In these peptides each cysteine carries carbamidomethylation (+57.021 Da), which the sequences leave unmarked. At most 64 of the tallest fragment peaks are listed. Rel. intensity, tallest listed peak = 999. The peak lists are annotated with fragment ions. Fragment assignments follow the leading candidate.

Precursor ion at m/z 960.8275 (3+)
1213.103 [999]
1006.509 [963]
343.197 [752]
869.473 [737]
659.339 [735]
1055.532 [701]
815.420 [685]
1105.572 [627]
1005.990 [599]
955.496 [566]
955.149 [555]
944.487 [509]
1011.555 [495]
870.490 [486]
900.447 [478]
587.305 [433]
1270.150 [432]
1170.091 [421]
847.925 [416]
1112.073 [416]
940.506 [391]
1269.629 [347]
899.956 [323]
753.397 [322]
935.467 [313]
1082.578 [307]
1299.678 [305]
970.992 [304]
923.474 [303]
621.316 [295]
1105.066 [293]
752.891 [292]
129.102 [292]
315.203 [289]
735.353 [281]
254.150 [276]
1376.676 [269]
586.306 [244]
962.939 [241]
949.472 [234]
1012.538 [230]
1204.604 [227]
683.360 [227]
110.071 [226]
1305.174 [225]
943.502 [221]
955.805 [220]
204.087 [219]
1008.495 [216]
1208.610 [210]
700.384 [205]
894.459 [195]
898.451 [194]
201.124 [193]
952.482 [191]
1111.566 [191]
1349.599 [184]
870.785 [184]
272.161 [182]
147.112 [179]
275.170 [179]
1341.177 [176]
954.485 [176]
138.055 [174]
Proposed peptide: no peptide assigned

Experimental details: Sample origin: Mus musculus. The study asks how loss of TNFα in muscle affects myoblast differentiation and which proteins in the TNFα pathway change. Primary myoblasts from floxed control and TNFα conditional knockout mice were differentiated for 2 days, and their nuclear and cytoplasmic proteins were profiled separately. Experimental condition: material: primary myoblasts; genotype: floxed control (Tnf flox); time: 2 days differentiation; extract: cytoplasmic protein fraction. Proteolytic enzyme: trypsin. Peptides were fragmented with HCD and the spectra were recorded on Orbitrap Exploris 480.